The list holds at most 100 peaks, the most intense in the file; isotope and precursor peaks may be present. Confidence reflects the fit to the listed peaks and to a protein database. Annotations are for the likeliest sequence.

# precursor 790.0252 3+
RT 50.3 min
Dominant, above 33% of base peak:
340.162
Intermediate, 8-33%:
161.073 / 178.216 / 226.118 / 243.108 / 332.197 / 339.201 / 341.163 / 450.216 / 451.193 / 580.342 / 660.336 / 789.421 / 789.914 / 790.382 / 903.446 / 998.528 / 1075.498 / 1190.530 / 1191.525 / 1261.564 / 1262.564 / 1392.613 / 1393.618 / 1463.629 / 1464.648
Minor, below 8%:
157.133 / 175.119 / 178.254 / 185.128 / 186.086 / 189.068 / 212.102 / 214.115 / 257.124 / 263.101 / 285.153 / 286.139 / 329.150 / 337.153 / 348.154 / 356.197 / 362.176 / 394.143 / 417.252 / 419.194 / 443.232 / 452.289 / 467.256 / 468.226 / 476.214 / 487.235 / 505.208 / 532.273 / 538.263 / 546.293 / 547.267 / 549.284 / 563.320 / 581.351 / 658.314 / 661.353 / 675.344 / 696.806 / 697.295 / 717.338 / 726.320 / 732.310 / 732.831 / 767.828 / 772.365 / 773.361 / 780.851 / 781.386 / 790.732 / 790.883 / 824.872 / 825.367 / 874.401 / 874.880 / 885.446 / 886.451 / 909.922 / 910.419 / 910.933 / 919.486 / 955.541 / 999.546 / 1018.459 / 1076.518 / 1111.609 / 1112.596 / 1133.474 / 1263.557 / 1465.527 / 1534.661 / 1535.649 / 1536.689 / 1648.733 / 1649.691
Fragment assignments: none
Proposed peptide: none found

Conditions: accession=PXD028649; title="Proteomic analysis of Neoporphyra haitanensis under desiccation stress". The sample was taken from Pyropia haitanensis. Sample details: material: thalli; treatment: hydrated (control). Digestion protease: trypsin. Instrument: Orbitrap Fusion Lumos; fragmentation: HCD.